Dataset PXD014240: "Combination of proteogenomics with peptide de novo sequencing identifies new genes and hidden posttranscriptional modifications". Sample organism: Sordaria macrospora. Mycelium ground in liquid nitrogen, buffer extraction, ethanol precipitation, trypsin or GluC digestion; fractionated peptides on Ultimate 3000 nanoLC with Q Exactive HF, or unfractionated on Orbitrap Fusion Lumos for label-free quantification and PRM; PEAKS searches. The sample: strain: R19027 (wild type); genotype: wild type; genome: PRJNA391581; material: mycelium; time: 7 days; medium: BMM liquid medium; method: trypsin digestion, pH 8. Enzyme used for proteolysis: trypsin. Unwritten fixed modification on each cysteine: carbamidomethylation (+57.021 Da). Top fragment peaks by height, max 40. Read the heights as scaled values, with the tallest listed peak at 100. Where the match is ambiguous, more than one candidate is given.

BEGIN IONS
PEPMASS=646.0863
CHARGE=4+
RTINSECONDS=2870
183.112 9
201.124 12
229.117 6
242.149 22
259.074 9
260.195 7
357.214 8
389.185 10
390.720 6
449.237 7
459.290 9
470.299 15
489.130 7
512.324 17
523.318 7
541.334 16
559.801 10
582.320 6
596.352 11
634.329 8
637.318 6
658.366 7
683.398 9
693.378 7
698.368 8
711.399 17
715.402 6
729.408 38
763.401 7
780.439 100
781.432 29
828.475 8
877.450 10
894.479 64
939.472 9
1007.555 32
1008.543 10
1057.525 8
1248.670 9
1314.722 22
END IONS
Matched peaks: a2 = 201.124; b2 = 229.117; int(LQ) = 242.149; b3 = 357.214; int(M[+15.9949]LQ) = 389.185; y7++ = 390.720; y4 = 459.290; b4 = 470.299; b5-H2O = 523.318; b5 = 541.334; y10-NH3++ = 559.801; y5 = 596.352; int(PSHALQ) = 634.329; y12++ = 698.368; b7-H2O = 711.399; b7 = 729.408; y7-NH3 = 763.401; y7 = 780.439; b8 = 828.475; y8-NH3 = 877.450; y8 = 894.479; y9 = 1007.555
What it could be:
1. LDKLASTVDNEM[+15.9949]LQLNPSHALQK [0.99]
PTMs: oxidation on M12
Calculated mass: 2580.3218 Da
Matched intensity: 70%
Bonds covered: 12 of 22
From protein: methionine--tRNA ligase (SMACR_02609, A0A8S9A0E8)
Measured neutral mass: 2580.316 Da
Order taken from the database: L1-D2, S6-T7, D9-E11, M12-Q14, P17-S18, A20-K23